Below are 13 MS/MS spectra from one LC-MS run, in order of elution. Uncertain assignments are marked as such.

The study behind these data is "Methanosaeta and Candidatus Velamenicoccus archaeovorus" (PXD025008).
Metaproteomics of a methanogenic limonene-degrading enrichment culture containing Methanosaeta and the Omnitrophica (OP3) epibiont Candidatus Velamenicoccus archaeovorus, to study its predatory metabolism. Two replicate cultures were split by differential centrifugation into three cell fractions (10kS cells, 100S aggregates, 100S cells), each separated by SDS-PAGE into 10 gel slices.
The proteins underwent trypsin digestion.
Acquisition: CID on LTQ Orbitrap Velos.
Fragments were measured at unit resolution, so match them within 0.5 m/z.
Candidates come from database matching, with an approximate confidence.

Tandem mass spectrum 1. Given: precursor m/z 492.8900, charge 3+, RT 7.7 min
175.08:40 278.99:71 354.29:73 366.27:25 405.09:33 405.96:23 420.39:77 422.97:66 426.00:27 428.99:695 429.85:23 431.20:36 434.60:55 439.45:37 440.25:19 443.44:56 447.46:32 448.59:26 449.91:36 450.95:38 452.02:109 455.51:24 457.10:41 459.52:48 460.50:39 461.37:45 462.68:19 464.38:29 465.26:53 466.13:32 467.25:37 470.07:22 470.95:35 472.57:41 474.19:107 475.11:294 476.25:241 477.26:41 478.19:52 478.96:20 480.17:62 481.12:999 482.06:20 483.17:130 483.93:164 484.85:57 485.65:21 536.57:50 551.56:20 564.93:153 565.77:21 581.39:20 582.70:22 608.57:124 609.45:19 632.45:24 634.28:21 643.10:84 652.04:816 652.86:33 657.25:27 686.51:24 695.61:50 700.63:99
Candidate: not identified

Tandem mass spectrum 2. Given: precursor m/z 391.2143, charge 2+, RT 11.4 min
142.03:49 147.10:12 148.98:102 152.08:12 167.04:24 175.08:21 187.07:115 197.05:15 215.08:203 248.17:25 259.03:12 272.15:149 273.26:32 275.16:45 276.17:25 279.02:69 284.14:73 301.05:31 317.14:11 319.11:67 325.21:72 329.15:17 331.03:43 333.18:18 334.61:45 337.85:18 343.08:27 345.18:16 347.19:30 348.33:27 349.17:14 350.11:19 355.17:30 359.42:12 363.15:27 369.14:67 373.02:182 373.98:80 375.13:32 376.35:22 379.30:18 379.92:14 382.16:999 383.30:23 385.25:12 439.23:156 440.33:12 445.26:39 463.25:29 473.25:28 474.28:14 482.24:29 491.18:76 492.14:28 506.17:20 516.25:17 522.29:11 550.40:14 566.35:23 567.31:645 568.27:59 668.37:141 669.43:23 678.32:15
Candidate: no reliable match

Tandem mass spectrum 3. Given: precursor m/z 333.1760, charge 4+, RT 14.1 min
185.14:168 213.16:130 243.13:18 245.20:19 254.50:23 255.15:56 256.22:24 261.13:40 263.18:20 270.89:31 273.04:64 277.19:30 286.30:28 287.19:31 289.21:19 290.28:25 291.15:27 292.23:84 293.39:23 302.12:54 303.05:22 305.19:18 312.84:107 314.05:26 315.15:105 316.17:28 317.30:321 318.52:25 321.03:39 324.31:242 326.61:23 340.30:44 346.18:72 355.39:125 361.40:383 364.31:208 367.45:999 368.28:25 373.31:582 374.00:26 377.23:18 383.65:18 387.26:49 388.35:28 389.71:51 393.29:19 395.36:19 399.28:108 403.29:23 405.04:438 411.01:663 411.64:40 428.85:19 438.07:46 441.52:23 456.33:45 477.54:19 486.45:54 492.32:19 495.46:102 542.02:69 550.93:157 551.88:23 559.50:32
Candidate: VLQDM(+15.99)SDKIHK (confidence 75%)
Fragment ions: 185.14: a2, 213.16: b2, 292.23: y7^3, 355.39: y6-H2O^2, 364.31: y6^2, 373.31: y9^3, 411.01: y10^3, 456.33: b4, 495.46: y8^2

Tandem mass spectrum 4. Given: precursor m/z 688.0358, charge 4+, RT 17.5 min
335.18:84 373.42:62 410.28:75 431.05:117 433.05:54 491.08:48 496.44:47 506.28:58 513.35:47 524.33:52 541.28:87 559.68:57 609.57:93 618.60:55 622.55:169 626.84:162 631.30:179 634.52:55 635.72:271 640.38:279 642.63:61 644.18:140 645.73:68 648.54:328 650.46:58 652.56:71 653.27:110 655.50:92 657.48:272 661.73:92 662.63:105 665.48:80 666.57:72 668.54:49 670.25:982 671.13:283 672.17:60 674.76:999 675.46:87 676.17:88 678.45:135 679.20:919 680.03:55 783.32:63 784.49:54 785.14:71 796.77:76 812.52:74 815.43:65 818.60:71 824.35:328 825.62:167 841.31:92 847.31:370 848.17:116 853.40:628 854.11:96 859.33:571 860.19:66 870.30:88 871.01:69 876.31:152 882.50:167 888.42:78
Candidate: no peptide assigned

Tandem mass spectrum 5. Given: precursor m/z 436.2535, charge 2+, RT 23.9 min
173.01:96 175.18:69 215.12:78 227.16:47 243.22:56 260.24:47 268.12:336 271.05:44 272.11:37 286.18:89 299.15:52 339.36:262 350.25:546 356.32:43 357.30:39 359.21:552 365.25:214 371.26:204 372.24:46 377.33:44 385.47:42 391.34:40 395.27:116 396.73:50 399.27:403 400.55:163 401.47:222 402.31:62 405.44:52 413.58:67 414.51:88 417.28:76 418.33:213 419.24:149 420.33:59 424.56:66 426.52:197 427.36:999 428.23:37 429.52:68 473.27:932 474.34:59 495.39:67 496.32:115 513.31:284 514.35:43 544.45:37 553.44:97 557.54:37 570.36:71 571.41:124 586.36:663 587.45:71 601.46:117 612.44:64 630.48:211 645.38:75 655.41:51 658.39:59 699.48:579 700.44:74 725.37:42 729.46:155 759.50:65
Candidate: ATLLNPSR (confidence 90%)
Molecular formula: C37H66N12O12
Explained intensity: 61%
Bond coverage: 5 of 7
Fragment ions: 173.01: b2, 175.18: y1, 268.12: b3-H2O, 286.18: b3, 350.25: y6^2, 359.21: y3, 371.26: a4, 399.27: b4, 427.36: prec-H2O^2, 473.27: y4, 474.34: y4 isotope, 495.39: b5-H2O, 496.32: b5-NH3, 513.31: b5, 514.35: b5 isotope, 586.36: y5, 587.45: y5 isotope, 699.48: y6, 700.44: y6 isotope

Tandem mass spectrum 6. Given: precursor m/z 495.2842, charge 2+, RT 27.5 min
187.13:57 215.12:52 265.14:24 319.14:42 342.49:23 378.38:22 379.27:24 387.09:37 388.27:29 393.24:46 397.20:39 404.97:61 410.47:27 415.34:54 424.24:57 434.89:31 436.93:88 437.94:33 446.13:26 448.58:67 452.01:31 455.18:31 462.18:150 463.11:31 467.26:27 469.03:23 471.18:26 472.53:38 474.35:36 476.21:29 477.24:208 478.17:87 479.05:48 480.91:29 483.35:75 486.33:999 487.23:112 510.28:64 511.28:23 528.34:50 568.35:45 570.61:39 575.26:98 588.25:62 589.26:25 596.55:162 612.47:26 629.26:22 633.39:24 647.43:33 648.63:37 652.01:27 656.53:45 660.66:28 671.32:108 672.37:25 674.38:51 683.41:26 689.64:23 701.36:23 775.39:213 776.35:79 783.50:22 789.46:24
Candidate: TLTVLGSNGK (confidence 95%)
Molecular formula: C42H76N12O15
Explained intensity: 44%
Bond coverage: 4 of 9
Fragment ions: 215.12: b2, 397.20: b4-H2O, 462.18: y5, 463.11: y5 isotope, 486.33: prec-H2O^2, 510.28: b5-H2O, 511.28: b5-H2O isotope, 528.34: b5, 575.26: y6, 674.38: y7, 775.39: y8, 776.35: y8 isotope

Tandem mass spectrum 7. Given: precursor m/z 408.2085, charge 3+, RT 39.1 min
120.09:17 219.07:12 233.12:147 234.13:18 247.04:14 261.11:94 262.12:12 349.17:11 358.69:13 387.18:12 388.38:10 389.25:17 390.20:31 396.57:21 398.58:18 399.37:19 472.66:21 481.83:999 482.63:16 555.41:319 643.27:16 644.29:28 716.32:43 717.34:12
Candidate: LFFVSEESHK (confidence 80%)
Fragment ions: 233.12: a2, 261.11: b2, 390.20: b3-H2O, 472.66: y8-H2O^2, 481.83: y8^2, 555.41: y9^2, 716.32: y6, 717.34: y6 isotope

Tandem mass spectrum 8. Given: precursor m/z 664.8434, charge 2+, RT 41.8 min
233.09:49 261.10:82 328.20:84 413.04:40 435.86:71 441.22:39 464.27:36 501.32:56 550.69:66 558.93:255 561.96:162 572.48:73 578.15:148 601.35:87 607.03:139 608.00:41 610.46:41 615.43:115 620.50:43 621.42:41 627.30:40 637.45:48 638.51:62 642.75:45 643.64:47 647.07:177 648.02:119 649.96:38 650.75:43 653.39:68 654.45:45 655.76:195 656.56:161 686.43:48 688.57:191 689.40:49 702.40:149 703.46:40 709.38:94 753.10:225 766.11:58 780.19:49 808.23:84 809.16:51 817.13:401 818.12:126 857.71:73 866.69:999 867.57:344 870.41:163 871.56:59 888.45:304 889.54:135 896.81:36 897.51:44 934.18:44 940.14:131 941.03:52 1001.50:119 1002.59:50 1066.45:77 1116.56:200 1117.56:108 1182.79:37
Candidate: VIDIWTHTTDK (confidence 95%)
Molecular formula: C60H93N15O19
Explained intensity: 31%
Bond coverage: 7 of 10
Fragment ions: 328.20: b3, 441.22: b4, 464.27: y4, 501.32: y8^2, 558.93: y9^2, 601.35: y5, 615.43: y10^2, 627.30: b5, 655.76: prec-H2O^2, 702.40: y6, 703.46: y6 isotope, 870.41: y7-H2O, 871.56: y7-H2O isotope, 888.45: y7, 889.54: y7 isotope, 1001.50: y8, 1002.59: y8 isotope, 1116.56: y9, 1117.56: y9 isotope

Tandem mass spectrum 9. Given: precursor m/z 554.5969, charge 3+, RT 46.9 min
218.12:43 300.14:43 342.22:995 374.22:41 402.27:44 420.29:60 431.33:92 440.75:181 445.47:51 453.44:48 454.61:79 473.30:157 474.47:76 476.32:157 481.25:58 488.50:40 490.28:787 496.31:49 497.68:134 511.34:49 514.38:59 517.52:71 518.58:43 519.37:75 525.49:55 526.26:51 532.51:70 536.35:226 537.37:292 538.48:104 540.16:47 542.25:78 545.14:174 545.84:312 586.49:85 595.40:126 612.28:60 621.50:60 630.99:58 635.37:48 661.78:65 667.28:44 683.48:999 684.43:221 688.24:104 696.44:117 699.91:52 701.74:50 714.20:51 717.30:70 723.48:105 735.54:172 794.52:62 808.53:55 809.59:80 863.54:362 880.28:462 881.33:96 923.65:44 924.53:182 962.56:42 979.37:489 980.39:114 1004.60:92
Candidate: HM(+15.99)M(+15.99)EDFGVPLANIR (confidence 90%)
Molecular formula: C71H112N20O22S2
Explained intensity: 55%
Bond coverage: 6 of 13
Fragment ions: 342.22: y6^2, 402.27: y3, 420.29: y8^2, 440.75: b7^2, 473.30: y4, 490.28: b8^2, 586.49: y5 or b10-H2O^2, 595.40: b10^2, 630.99: b11^2, 683.48: y6, 684.43: y6 isotope, 688.24: b12^2, 735.54: b13-H2O^2, 880.28: b7, 881.33: b7 isotope, 979.37: b8, 980.39: b8 isotope

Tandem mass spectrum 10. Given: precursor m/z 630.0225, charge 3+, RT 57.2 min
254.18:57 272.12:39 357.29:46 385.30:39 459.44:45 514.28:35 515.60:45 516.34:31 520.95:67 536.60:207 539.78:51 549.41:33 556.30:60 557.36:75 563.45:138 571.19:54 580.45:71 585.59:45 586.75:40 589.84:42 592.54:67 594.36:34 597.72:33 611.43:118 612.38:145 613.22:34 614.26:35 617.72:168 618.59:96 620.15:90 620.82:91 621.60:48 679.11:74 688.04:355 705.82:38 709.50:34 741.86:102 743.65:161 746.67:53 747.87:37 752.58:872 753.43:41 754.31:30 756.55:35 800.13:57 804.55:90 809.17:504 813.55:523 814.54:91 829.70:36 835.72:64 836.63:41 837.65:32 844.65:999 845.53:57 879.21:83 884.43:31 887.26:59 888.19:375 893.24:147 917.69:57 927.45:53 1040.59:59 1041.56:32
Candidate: LSALENTELPLIYAGKR (confidence 98%)
Molecular formula: C85H142N22O26
Explained intensity: 54%
Bond coverage: 8 of 16
Fragment ions: 254.18: b3-H2O, 272.12: b3, 385.30: b4, 459.44: y8^2, 514.28: b5, 563.45: y15^3, 580.45: y10^2, 594.36: y5, 611.43: b6-NH3, 688.04: y12^2, 743.65: y13-H2O^2, 752.58: y13^2, 809.17: y14^2, 844.65: y15^2, 879.21: y16-H2O^2, 888.19: y16^2, 917.69: y8

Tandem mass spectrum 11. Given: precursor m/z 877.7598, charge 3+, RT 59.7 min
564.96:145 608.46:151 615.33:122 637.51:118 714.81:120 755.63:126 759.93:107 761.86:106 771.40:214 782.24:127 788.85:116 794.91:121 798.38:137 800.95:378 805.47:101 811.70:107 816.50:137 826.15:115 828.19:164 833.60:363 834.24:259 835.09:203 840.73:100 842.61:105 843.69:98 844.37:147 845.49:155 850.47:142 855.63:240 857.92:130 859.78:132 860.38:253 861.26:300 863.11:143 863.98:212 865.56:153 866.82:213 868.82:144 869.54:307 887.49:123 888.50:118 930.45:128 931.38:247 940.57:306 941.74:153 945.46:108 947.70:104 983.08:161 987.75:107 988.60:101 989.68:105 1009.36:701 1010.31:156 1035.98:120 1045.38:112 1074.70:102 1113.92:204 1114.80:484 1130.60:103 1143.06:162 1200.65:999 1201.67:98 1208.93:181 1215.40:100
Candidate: no confident match

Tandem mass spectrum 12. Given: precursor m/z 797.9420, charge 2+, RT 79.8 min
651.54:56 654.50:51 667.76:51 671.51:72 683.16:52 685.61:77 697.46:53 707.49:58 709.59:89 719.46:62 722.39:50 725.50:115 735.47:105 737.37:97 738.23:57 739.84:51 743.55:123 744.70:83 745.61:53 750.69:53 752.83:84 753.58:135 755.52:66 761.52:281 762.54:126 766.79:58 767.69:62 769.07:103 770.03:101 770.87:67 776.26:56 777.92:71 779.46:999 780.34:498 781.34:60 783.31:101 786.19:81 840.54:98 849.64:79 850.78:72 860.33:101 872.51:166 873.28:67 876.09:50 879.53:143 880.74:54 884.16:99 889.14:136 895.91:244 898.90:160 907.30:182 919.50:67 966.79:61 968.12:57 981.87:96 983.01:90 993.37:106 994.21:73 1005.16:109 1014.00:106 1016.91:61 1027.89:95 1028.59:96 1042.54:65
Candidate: unknown

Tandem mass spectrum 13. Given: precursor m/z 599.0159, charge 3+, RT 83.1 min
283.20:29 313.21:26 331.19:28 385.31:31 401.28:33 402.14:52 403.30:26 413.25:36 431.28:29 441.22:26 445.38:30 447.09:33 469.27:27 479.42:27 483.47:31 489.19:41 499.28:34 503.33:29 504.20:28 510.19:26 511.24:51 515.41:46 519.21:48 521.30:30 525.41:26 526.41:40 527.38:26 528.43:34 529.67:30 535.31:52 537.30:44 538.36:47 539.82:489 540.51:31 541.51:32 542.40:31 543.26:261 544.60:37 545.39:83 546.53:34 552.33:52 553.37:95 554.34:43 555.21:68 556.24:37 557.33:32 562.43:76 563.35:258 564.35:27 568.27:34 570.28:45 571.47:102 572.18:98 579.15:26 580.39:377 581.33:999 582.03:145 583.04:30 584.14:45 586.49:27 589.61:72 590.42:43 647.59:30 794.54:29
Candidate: no reliable match